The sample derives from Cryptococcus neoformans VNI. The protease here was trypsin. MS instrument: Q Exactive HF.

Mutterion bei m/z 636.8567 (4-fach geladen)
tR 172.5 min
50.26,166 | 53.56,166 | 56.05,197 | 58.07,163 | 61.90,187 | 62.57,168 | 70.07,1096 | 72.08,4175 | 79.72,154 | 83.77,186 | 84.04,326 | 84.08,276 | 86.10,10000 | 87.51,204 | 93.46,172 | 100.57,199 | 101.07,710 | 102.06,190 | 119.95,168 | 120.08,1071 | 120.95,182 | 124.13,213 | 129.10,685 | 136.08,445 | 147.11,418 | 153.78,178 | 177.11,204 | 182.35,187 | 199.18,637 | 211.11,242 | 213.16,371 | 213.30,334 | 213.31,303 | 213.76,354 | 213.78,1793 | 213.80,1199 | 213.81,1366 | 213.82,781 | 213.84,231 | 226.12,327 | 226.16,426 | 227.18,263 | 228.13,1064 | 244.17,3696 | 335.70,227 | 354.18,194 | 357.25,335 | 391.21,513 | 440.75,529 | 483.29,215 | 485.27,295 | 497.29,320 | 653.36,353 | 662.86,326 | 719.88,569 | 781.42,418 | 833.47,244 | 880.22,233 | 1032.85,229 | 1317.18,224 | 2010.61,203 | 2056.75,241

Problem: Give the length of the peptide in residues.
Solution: Number of residues: 23.

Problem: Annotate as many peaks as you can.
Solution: 70.07 (P immonium), 72.08 (V immonium), 84.04 (E-H2O immonium), 84.08 (K-NH3 immonium), 86.10 (L/I immonium), 101.07 (Q immonium), 102.06 (E immonium), 120.08 (F immonium), 129.10 (y1-H2O), 147.11 (y1), 199.18 (internal-LI-CO), 211.11 (b2-NH3), 213.16 (internal-VL), 226.16 (y2-H2O), 227.18 (internal-LI), 228.13 (b2), 244.17 (y2), 357.25 (y3), 391.21 (b7^2), 440.75 (b8^2), 485.27 (b4), 497.29 (b9^2), 653.36 (b6), 662.86 (y12^2), 719.88 (y13^2), 781.42 (b7)

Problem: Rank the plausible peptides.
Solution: LNKEPAQVLINWAAHQGFAVIPK
Certainty: 99%
Lower-ranked matches: -

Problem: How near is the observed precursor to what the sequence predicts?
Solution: Since the calculated m/z is 636.8576, the error works out to -1.4 ppm.

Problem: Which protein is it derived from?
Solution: Oxidoreductase (CNAG_03983, J9VH48), residues 235 to 257.

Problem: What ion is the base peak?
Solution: Identity of m/z 86.10: L/I immonium - the immonium ion of leucine or isoleucine.